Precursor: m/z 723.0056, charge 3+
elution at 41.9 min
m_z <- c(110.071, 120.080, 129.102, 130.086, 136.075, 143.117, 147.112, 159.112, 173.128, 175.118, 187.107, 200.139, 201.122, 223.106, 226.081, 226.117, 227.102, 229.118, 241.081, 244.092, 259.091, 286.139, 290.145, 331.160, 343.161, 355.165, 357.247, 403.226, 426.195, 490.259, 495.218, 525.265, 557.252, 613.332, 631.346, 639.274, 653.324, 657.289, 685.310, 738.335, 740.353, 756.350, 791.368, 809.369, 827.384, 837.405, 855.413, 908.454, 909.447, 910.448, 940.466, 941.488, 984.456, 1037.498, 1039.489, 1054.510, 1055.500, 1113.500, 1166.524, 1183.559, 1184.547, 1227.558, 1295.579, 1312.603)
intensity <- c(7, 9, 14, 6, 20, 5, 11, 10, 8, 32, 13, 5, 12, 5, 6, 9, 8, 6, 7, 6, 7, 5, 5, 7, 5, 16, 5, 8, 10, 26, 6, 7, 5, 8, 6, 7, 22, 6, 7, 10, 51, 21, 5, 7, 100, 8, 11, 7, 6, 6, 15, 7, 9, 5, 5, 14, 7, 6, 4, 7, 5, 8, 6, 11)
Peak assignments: 136.075 (imm Y), 159.112 (a2), 173.128 (int(LS-CO)), 175.118 (y1), 187.107 (b2), 201.122 (int(LS)), 226.081 (int(EN-H2O)), 226.117 (b3-H2O), 227.102 (int(PE)), 229.118 (int(VE)), 241.081 (int(EE-H2O)), 244.092 (int(EN)), 259.091 (int(EE)), 290.145 (y2), 331.160 (b4), 403.226 (y3), 426.195 (int(PEQA)), 490.259 (y4), 525.265 (int(PEQAV)), 557.252 (b6), 653.324 (y5), 685.310 (b7), 738.335 (b8-H2O), 740.353 (y6), 756.350 (b8), 809.369 (y7-H2O), 827.384 (y7), 837.405 (b9-H2O), 855.413 (b9), 940.466 (y8), 984.456 (b10), 1054.510 (y9), 1113.500 (b11), 1166.524 (y10-NH3), 1183.559 (y10), 1295.579 (y11-NH3), 1312.603 (y11)
Best match: VSGSPEQAVEENLSSYSLDR
Confidence: 99%
Backbone bonds with an ion: 16 of 19 | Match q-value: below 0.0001 | Protein match: Transforming acidic coiled-coil-containing protein 3 (TACC3, Q9Y6A5) | Taxon: Homo sapiens | Order not shown by the fragments: V1-S2, G3-S4, P5-E6

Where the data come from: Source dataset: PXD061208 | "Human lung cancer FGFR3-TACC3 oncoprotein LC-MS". The sample analysed here came from Homo sapiens. The proteins had been digested by trypsin. Mass spectrometer Orbitrap Exploris 480, fragmentation HCD.